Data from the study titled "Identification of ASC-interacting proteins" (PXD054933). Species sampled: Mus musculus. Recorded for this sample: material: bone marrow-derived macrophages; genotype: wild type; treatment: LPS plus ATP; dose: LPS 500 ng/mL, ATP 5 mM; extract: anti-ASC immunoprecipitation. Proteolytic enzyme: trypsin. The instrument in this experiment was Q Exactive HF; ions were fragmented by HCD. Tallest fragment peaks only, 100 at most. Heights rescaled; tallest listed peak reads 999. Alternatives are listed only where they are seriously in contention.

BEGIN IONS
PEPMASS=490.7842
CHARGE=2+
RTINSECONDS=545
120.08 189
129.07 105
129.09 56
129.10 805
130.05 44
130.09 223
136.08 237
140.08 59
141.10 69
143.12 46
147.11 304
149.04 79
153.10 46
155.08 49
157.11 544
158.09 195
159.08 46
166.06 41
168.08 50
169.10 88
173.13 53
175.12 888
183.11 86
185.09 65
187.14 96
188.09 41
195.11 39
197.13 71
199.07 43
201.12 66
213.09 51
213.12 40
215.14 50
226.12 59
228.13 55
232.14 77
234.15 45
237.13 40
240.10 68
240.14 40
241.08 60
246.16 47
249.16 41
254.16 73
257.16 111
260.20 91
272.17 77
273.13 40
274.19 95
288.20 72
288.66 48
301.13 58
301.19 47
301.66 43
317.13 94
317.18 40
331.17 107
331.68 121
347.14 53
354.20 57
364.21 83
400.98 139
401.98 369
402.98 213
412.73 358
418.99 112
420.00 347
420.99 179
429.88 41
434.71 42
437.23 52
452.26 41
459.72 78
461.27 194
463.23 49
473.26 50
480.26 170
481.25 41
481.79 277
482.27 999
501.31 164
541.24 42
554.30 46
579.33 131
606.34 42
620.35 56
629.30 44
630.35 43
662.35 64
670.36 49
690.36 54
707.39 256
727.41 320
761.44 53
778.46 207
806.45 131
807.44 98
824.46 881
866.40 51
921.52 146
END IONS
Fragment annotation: 157.11 [y1-18], 158.09 [y1-17], 175.12 [y1], 195.11 [internal PP], 228.13 [internal VQ], 237.13 [b2-17], 254.16 [b2], 257.16 [y2-17], 274.19 [y2], 354.20 [b6(2+)], 364.21 [y6(2+)], 412.73 [y7(2+)], 452.26 [a4], 463.23 [b4-17], 480.26 [b4], 481.79 [precursor-18(2+)], 482.27 [precursor-17(2+)], 501.31 [y4], 579.33 [b5], 630.35 [y5], 690.36 [b6-17], 707.39 [b6], 727.41 [y6], 778.46 [a7], 806.45 [b7], 807.44 [y7-17], 824.46 [y7]
First choice: RPPEVQVR
Match probability: 0.99
Other candidates: none in contention
Mods: none
Formula: C42H73N15O12
Calculated mass: 979.5563 Da
Precursor error: -2.5 ppm
Bonds covered: 7 of 7
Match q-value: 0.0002
Protein's organism: Mus musculus